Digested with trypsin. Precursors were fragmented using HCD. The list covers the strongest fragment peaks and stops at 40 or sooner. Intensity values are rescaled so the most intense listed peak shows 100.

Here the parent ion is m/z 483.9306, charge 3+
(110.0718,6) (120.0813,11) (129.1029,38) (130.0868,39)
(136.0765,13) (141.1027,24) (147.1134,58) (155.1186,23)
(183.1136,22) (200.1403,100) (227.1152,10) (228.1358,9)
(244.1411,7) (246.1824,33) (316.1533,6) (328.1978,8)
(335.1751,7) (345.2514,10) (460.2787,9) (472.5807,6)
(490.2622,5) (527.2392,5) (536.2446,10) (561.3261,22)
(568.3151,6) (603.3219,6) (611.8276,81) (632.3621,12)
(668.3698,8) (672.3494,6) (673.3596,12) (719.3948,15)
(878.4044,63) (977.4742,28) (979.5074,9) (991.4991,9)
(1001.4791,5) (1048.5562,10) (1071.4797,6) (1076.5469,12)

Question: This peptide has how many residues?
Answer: The peptide is 13 residues long.

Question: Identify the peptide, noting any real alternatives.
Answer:
* NISRPYSATDVVK | 99%

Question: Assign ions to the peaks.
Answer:
200.14  a2
611.83  y11^2+
147.11  y1
130.09  y1-NH3
129.10  y1-H2O
246.18  y2
561.33  y5
719.39  y7
136.08  imm. Y
632.36  y6
345.25  y3
979.51  y9
460.28  y4
228.14  b2
668.37  y12^2+
244.14  internal SR
316.15  internal TDV
490.26  y9^2+

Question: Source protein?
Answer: Mitochondrial 2-methylisocitrate lyase ICL2 (ICL2, Q12031), residues 61 to 73.

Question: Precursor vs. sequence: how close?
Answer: We calculate m/z 483.9281, so the error is +5.3 ppm.

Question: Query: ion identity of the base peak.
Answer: m/z 200.1403, ion a2, the first 2 residues (NI), charge 1+, minus CO.

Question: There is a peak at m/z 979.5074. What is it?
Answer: At m/z 979.5074 the ion is y9, which denotes the last 9 residues (PYSATDVVK), charge 1+.